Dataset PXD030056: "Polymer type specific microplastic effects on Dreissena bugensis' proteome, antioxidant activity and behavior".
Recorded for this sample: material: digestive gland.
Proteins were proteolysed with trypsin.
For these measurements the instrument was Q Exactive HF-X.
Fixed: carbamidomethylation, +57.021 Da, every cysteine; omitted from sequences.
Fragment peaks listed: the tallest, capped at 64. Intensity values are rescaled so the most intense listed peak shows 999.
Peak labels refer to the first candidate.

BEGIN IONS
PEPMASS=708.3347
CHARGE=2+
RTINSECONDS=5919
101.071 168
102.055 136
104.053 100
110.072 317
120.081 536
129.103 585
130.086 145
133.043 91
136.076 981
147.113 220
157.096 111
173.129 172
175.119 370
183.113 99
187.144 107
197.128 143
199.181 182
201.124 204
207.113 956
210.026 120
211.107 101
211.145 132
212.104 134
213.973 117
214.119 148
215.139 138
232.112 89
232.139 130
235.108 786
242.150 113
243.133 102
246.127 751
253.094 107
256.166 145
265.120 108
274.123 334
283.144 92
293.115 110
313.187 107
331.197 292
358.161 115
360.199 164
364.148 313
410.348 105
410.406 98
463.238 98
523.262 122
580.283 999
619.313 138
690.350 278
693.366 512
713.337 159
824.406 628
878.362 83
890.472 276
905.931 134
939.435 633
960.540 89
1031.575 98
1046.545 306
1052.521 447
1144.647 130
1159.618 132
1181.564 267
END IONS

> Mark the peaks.
y1 +R 175.119 | y2 +G 232.139 | y3 +Q 360.199 | y4 +Y 523.262 | y5 +G 580.283 | y6 +I 693.366 | y7 +M 824.406 | y8 +D 939.435 | y9 +L 1052.521 | y10 +E 1181.564 | b2 +AY 235.108 | b3 +E 364.148 | a2 207.113 | int EL-CO 215.139 | int EL 243.133 | int YE-CO 265.120 | int YE 293.115 | int ELD 358.161 | immonium Q 101.071 | immonium E 102.055 | immonium M 104.053 | immonium Y 136.076

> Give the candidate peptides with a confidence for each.
AYELDMIGYQGR (99%)

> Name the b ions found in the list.
b2 and b3.

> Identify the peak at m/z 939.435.
The peak at m/z 939.435 is y8: the last 8 residues (DMIGYQGR), charge 1+.

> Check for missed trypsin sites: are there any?
No missed cleavages.

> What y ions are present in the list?
y1, y2, y3, y4, y5, y6, y7, y8, y9 and y10.